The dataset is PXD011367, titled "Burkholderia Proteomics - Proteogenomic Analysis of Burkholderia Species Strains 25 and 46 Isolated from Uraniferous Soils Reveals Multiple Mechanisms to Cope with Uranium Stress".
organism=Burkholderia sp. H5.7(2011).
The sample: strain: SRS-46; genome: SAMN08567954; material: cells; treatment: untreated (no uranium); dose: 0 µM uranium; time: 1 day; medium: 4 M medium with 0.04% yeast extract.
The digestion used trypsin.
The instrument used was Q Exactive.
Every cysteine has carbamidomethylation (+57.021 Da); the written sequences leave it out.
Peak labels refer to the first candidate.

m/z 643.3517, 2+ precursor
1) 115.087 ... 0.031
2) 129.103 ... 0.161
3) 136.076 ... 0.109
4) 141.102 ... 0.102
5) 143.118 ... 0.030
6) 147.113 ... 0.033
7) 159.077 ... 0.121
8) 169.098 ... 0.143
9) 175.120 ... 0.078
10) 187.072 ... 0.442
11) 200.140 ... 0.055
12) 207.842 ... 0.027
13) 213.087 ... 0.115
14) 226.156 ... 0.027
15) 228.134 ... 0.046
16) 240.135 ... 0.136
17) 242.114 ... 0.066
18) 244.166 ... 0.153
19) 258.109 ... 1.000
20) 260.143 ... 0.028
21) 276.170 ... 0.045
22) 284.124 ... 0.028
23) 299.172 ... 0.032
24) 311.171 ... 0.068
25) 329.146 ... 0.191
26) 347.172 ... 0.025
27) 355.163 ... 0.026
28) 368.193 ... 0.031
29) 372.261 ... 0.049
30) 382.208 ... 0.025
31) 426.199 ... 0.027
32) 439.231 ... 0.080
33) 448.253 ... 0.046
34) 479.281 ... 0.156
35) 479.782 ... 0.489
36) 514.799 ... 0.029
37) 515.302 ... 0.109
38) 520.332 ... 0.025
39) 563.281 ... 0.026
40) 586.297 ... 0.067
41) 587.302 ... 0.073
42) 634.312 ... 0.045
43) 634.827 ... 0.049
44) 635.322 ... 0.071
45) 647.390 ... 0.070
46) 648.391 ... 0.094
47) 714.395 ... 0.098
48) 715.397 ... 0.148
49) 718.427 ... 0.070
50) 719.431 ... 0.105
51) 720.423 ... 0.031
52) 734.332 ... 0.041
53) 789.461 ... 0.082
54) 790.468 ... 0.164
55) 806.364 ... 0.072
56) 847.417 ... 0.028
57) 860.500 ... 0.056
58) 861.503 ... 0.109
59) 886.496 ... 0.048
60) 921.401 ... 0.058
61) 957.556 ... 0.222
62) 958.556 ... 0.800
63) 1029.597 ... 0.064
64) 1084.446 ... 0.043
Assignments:
| m/z | ion |
|---|---|
| 258.109 | b(3) |
| 187.072 | b(2) |
| 957.556 | y(10) |
| 329.146 | b(4) |
| 129.103 | y(1)-H2O |
| 479.281 | y(10)++ |
| 244.166 | y(2) |
| 240.135 | int AAP |
| 159.077 | a(2) |
| 789.461 | y(8) |
| 439.231 | int PAAAGA |
| 647.390 | y(6) |
| 718.427 | y(7) |
| 311.171 | int AAAP |
| 860.500 | y(9) |
| 372.261 | y(3) |
| 147.113 | y(1) |
| 368.193 | int PAAAG |
| 514.799 | y(11)++ |
| 226.156 | y(2)-H2O |
| 426.199 | b(5) |
| 347.172 | int AGAF |
Matches:
#1 DAAAPAAAGAFKPK: 99%
Mods: none
Elemental formula: C58H92N16O17
Calculated monoisotopic mass: 1284.6826 Da
Error: +4.8 ppm
Share of listed intensity explained: 45%
Cleavages seen: 10 of 13
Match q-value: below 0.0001
Neutral mass: 1284.689 Da
Residues whose order the peaks leave open: D1-A2, G9-F11